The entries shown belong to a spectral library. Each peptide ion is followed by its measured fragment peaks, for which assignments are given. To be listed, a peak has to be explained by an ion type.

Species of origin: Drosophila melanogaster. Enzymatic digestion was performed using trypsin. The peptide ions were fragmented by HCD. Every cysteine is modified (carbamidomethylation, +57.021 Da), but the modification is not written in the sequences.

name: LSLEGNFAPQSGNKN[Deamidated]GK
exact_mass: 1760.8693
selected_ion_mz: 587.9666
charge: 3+
mass,I,Ion
102.056,0.11,Imm-E
120.081,0.22,Imm-F
129.103,1.00,y1-H2O
130.087,0.06,y1-NH3
147.113,0.16,y1
173.129,0.51,a2
183.114,0.08,b2-H2O
186.124,0.05,y2-H2O
201.124,0.43,b2
204.135,0.30,y2
283.105,0.07,EGN-H2O internal
296.198,0.14,b3-H2O
301.115,0.07,EGN internal
319.141,0.17,GNF internal
319.162,0.22,y3
465.737,0.17,y9²⁺
501.254,0.05,y10²⁺
612.312,0.18,PQSGNK internal
618.327,0.07,y6
660.323,0.12,y13²⁺
705.357,0.20,y7
724.842,0.10,y14²⁺
816.394,0.07,y8-NH3
824.900,0.04,y16²⁺
833.410,0.07,y8
912.457,0.11,b9-NH3
913.445,0.09,y9-NH3
930.467,0.96,y9
1001.503,0.22,y10
1148.567,0.06,y11
Chance of being right: 99%

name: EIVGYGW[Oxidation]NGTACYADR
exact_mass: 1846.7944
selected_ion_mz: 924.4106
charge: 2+
mass,I,Ion
136.076,0.49,Imm-Y
175.120,0.70,y1
215.140,0.97,a2
243.135,0.61,b2
270.182,0.38,IVG internal
278.115,0.16,GYG internal
320.160,0.16,VGY internal
324.193,0.24,b3-H2O
381.213,0.16,b4-H2O
684.280,0.21,y5
755.313,0.47,y6
913.388,0.43,y8
1027.430,0.56,y9
1211.498,1.00,y10-H2O
1229.499,0.31,y10
1268.509,0.34,y11-H2O
1286.521,0.50,y11
1506.605,0.39,y13
Chance of being right: 90%